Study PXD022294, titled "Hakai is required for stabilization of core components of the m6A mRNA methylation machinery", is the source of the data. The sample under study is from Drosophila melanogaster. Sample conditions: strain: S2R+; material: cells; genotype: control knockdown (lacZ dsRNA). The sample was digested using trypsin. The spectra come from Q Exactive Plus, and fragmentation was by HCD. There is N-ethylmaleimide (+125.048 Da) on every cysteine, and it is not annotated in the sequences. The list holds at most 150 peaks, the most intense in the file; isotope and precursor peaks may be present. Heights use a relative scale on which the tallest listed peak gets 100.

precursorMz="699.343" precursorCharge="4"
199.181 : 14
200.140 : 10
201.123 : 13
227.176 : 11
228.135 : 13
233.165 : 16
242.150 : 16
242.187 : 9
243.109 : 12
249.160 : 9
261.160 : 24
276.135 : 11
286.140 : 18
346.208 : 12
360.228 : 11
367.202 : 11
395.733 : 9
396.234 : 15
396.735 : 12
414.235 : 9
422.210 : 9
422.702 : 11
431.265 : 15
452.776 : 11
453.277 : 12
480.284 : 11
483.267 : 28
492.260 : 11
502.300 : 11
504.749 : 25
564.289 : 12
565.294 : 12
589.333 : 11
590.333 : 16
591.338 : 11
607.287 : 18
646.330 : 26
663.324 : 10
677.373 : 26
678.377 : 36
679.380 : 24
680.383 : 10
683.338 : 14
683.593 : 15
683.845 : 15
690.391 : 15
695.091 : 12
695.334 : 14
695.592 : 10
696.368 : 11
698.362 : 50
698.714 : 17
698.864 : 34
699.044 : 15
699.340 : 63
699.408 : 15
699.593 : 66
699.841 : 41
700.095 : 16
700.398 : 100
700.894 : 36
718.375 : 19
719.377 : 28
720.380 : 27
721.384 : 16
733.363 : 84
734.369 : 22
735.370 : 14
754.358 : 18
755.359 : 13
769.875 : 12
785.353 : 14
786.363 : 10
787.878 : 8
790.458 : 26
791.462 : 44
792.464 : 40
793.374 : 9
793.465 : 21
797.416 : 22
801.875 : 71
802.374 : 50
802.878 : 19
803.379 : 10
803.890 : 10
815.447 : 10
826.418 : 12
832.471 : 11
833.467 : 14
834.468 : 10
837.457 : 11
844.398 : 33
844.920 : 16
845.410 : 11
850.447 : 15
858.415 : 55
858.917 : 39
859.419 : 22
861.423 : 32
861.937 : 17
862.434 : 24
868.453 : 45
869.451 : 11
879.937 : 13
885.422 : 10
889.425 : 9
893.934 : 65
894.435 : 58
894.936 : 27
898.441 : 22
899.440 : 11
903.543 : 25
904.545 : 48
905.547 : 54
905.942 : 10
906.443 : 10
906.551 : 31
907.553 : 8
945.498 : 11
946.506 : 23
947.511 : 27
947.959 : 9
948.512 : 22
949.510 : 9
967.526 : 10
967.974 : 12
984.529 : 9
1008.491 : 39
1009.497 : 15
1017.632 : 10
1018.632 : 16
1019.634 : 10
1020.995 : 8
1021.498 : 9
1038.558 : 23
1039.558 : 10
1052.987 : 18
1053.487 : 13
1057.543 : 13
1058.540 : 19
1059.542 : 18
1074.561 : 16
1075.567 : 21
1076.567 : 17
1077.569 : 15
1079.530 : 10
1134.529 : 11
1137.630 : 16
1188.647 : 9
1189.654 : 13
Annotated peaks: y3 +QAK = 346.208, y4 +H = 483.267, y5 +Y = 646.330, y6 +S = 733.363, y7 +Q = 861.423, y8 +F = 1008.491, y8++ = 504.749, y9 +A = 1079.530, y15++ = 905.942, y17++ +FM(ox) = 1052.987, y18++ +Y = 1134.529, y22+++ = 889.425, b2 +KL = 242.187, b4 +GD = 414.235, b6 +LY = 690.391, b7 +F = 837.457, b11++ = 663.324, b13++ +YN = 801.875, b14++ +L = 858.415, b15++ +A = 893.934, y2-H2O = 200.140, y2-NH3 = 201.123, y7-NH3 = 844.398, y7-H2O++ = 422.210, y7-NH3++ = 422.702, y17-CH4SO++ = 1020.995, b15-NH3++ = 885.422, parent-CH4SO++++ = 683.338, parent-NH3++++ = 695.091, parent++++ = 699.340, internal LGD = 286.140, parent-CH4SO++++ 13C = 683.593, parent-CH4SO++++ 13C2 = 683.845, parent++++ 13C = 699.593, parent++++ 13C2 = 699.841, parent++++ 13C3 = 700.095, y6 13C = 734.369, y6 13C2 = 735.370, b13++ 13C = 802.374, b13++ 13C2 = 802.878, b13++ 13C3 = 803.379, b14++ 13C = 858.917, b14++ 13C2 = 859.419, y7 13C = 862.434, b15++ 13C = 894.435, b15++ 13C2 = 894.936, y15++ 13C = 906.443, y8 13C = 1009.497, y17-CH4SO++ 13C = 1021.498, y17++ 13C = 1053.487
Proposed peptides:
- KLGDLYFM(ox)FGHYNLAFQSYHQAK [confident]
Chemical formula: C132H184N32O34S; Explained intensity: 41%; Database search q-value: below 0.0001; Order not fixed by the main ion series: G3-D4, F9-H11, Y12-N13, Q21-K23